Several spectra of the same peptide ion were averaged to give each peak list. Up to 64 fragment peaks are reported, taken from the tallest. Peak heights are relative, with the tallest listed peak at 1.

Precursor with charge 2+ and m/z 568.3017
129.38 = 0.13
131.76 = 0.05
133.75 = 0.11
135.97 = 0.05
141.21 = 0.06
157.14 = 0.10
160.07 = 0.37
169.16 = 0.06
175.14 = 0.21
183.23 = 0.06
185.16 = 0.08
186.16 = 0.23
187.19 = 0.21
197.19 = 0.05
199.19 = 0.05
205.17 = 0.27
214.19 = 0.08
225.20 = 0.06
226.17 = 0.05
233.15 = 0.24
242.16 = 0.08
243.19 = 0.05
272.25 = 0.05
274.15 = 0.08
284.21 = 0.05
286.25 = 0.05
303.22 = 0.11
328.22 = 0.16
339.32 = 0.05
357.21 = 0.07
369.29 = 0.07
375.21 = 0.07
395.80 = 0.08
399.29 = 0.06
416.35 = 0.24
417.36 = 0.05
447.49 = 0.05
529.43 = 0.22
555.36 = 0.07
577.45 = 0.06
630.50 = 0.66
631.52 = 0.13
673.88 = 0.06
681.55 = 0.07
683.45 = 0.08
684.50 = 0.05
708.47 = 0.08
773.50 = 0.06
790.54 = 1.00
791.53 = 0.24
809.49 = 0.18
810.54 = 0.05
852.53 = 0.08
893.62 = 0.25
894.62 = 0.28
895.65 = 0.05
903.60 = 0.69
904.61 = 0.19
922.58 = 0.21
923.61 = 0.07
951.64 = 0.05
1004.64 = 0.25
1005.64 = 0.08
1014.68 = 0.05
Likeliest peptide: MTLC(+57.02)TILQR 99%
Calculated mass: 1134.5889 Da; Share of listed intensity explained: 56%; Bond coverage: 8 of 8; Order taken from the database: none
Assigned peaks:
129.38 = 0.13 ?
131.76 = 0.05 ?
133.75 = 0.11 ?
135.97 = 0.05 ?
141.21 = 0.06 ?
157.14 = 0.10 y1-18
160.07 = 0.37 ?
169.16 = 0.06 ?
175.14 = 0.21 y1
183.23 = 0.06 ?
185.16 = 0.08 ?
186.16 = 0.23 ?
187.19 = 0.21 ?
197.19 = 0.05 ?
199.19 = 0.05 ?
205.17 = 0.27 a2
214.19 = 0.08 ?
225.20 = 0.06 ?
226.17 = 0.05 ?
233.15 = 0.24 b2
242.16 = 0.08 ?
243.19 = 0.05 ?
272.25 = 0.05 ?
274.15 = 0.08 ?
284.21 = 0.05 ?
286.25 = 0.05 y2-17
303.22 = 0.11 y2
328.22 = 0.16 b3-18
339.32 = 0.05 ?
357.21 = 0.07 ?
369.29 = 0.07 ?
375.21 = 0.07 ?
395.80 = 0.08 y6^2
399.29 = 0.06 y3-17
416.35 = 0.24 y3
417.36 = 0.05 y3 iso1
447.49 = 0.05 ?
529.43 = 0.22 y4
555.36 = 0.07 ?
577.45 = 0.06 ?
630.50 = 0.66 y5
631.52 = 0.13 y5 iso1
673.88 = 0.06 ?
681.55 = 0.07 ?
683.45 = 0.08 ?
684.50 = 0.05 ?
708.47 = 0.08 ?
773.50 = 0.06 y6-17
790.54 = 1.00 y6
791.53 = 0.24 y6 iso1
809.49 = 0.18 ?
810.54 = 0.05 ?
852.53 = 0.08 ?
893.62 = 0.25 ?
894.62 = 0.28 ?
895.65 = 0.05 ?
903.60 = 0.69 y7
904.61 = 0.19 y7 iso1
922.58 = 0.21 ?
923.61 = 0.07 ?
951.64 = 0.05 ?
1004.64 = 0.25 y8
1005.64 = 0.08 y8 iso1
1014.68 = 0.05 ?

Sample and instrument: The sample under study is from Zea mays. The experiment used HCD for fragmentation. Expect fragment mass errors of up to 0.5 m/z.